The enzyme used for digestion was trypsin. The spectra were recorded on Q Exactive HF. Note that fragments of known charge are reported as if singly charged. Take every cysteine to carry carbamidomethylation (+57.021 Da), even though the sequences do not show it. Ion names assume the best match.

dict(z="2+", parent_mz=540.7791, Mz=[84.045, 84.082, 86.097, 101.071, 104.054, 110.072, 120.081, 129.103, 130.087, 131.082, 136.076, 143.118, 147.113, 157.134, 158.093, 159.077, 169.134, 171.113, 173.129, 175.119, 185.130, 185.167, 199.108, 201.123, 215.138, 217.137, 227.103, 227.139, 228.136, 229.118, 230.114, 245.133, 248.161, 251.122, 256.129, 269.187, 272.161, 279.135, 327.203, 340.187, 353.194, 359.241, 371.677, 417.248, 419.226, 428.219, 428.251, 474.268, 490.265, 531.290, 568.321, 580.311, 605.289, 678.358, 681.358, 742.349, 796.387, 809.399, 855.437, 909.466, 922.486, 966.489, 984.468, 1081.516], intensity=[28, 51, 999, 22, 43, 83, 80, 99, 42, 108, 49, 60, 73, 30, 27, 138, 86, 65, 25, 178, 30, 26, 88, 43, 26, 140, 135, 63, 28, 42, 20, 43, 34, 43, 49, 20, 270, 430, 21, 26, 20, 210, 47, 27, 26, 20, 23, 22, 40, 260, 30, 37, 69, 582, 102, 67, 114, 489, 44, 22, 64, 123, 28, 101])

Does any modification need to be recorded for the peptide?
Negative.

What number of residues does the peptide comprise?
Length: 10 residues.

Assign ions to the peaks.
175.119 is y1, 359.241 is y3, 474.268 is y4, 531.290 is y5, 678.358 is y6, 809.399 is y7, 922.486 is y8, 159.077 is b2, 272.161 is b3, 158.093 is y1-NH3, 131.082 is a2, 157.134 is int AI-CO, 185.130 is int AI, 217.137 is int IM-CO, 245.133 is int IM, 86.097 is imm L/I, 104.054 is imm M, 120.081 is imm F

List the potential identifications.
SAIMFGDALR
How sure: 0.99

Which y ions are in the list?
y1, y3, y4, y5, y6, y7 and y8.

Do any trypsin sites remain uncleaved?
No, none.

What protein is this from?
catechol O-methyltransferase (SMACR_03043, A0A8S8ZNT0), residues 97 to 106.

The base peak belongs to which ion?
At m/z 86.097: imm L/I, corresponding to the immonium ion of leucine or isoleucine.